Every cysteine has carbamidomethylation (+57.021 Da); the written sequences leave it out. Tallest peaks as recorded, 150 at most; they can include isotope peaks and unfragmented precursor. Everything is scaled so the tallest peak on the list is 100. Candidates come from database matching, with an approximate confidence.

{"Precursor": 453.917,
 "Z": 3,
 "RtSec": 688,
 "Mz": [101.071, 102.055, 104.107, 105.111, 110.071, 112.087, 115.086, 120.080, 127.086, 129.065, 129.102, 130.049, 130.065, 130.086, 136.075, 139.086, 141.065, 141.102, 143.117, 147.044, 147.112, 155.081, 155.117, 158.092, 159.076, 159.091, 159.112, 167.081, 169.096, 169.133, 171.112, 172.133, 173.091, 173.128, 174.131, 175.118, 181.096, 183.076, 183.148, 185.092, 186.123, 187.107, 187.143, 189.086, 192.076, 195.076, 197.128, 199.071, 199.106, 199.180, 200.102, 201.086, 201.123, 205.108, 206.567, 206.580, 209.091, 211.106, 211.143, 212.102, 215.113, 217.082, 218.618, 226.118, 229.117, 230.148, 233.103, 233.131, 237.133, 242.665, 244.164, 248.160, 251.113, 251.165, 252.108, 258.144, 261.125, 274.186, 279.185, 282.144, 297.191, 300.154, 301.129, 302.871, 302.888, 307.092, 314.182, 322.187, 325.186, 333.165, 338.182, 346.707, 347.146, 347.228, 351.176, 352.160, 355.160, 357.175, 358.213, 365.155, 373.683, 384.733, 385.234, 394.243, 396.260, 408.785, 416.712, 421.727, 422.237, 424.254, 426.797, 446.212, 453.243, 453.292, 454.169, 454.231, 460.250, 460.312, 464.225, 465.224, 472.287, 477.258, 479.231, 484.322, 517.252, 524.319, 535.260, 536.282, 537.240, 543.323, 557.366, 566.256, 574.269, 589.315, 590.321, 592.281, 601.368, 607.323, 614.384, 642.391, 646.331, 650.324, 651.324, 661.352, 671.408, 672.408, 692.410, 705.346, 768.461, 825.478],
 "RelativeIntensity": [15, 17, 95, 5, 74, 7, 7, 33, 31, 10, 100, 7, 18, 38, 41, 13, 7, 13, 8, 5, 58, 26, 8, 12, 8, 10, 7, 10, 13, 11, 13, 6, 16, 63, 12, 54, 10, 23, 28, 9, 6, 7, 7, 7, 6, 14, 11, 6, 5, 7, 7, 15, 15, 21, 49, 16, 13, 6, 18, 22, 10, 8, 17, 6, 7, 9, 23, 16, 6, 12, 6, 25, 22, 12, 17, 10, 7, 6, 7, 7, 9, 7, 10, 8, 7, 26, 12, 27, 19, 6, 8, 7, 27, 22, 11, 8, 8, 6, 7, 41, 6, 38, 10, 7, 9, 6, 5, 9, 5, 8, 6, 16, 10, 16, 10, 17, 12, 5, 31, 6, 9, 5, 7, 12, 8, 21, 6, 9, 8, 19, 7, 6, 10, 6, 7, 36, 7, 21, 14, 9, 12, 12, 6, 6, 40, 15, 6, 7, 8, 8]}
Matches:
#1 (ac)-AHNVAGPGGPIVTK | strong, 90%
PTMs: acetylation on the N-terminus; Calculated mass: 1358.7306 Da; Intensity explained: 35%; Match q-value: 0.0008; Species: Mus musculus; Neutral mass: 1358.729 Da; Order not fixed by the main ion series: A1-H2
Marked peaks:
110.071	imm. H
129.102	y1-H2O
130.086	y1-NH3
147.112	y1
212.102	int GPG
226.118	int AGP
230.148	y2-H2O
233.103	b2-H2O
248.160	y2
251.113	b2
279.185	y5²⁺
325.186	int VAGP
347.146	b3-H2O
347.228	y3
351.176	int HNV
365.155	b3
373.683	b8²⁺
384.733	y8²⁺
385.234	y8²⁺ 13C
422.237	int PGGPI
446.212	b4-H2O
460.312	y4
464.225	b4
465.224	b4 13C
517.252	b5-H2O
535.260	b5
557.366	y5
574.269	b6-H2O
592.281	b6
607.323	b13²⁺
614.384	y6
671.408	y7
672.408	y7 13C
768.461	y8
825.478	y9

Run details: Organism of origin: Mus musculus. Experimental condition: genotype: wild type; treatment: anti-MCCA antibody pull-down. enzyme=trypsin. Instrument used: Q Exactive. Fragmentation used: HCD.